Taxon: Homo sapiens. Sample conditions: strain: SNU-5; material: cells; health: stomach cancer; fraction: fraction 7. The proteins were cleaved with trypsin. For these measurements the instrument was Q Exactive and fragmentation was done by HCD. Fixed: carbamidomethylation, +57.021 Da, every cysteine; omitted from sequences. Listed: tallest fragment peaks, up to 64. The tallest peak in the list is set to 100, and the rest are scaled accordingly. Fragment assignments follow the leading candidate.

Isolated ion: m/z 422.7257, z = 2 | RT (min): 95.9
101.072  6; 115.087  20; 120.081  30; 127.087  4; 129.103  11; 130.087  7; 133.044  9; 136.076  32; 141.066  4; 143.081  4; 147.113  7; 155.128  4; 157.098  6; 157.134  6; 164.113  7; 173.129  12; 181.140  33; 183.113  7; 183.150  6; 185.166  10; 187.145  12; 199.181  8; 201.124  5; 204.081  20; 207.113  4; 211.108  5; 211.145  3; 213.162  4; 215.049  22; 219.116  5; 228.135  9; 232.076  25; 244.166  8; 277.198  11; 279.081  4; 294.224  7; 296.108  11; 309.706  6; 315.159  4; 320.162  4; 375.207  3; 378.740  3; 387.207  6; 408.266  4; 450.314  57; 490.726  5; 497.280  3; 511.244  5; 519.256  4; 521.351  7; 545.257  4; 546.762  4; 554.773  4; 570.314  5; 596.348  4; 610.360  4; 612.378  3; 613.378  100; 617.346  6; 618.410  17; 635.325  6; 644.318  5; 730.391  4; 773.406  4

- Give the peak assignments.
  129.10 [internal GV-CO], 133.04 [immonium C(cam)], 136.08 [immonium Y], 157.10 [internal GV], 164.11 [y1-NH3], 181.14 [y1], 185.17 [internal VL-CO], 204.08 [a2], 213.16 [internal VL], 232.08 [b2], 277.20 [y2-NH3], 294.22 [y2], 320.16 [internal YGV], 387.21 [y6++], 450.31 [y4], 596.35 [y5-NH3], 613.38 [y5], 773.41 [y6]

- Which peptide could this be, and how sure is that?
  ACYGVLR[+6.0201] (0.99)

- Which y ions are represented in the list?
  y1, y2, y4, y5 and y6.

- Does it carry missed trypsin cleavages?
  The peptide contains none.

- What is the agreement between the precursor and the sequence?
  The computed m/z is 422.7257; the error is therefore 0.0 ppm.